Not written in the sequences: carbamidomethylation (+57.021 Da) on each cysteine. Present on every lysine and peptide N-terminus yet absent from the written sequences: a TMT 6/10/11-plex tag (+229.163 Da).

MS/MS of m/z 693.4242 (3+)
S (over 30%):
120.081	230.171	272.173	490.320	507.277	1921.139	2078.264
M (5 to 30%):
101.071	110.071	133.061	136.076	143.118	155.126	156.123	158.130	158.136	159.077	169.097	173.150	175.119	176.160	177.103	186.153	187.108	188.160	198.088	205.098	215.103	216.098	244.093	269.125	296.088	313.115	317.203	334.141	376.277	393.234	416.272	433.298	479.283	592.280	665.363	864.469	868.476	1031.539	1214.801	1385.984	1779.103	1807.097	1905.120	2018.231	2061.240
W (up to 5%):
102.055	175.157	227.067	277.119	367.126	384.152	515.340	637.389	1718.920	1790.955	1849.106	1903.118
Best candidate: SVVSFDKVKEPR, probability 99%
Elemental formula: C86[13C]12H163N20[15N]3O25 | Bond coverage: 6 of 11 | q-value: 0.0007 | Protein match: Scaffold attachment factor B1 (SAFB, Q15424) | Organism: Homo sapiens | Observed mass: 2077.251 Da | Stretches of unproven order: S4-D6, K7-E10
Interpreted peaks:
| m/z | ion |
|---|---|
| 175.119 | y1+ |
| 272.173 | y2+ |
| 1214.801 | y6+ |
| 317.203 | b1+ |
| 416.272 | b2+ |
| 515.340 | b3+ |
| 864.469 | b6+ |
| 1807.097 | b10+ |
| 1779.103 | a10+ |
| 2078.264 | precursor+ |
| 102.055 | Imm-E |
| 120.081 | Imm-F |
| 230.171 | cleaved tag |

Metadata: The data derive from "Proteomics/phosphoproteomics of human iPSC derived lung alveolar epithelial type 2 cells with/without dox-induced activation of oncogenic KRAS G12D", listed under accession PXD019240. Source organism: Homo sapiens. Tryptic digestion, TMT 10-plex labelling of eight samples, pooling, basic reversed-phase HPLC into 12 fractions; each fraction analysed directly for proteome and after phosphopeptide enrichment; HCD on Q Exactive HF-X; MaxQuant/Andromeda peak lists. Enzymatic digestion was performed using trypsin. Analysis was carried out on Q Exactive HF-X. Fragment m/z values are singly charged equivalents where a charge could be assigned, and as recorded otherwise.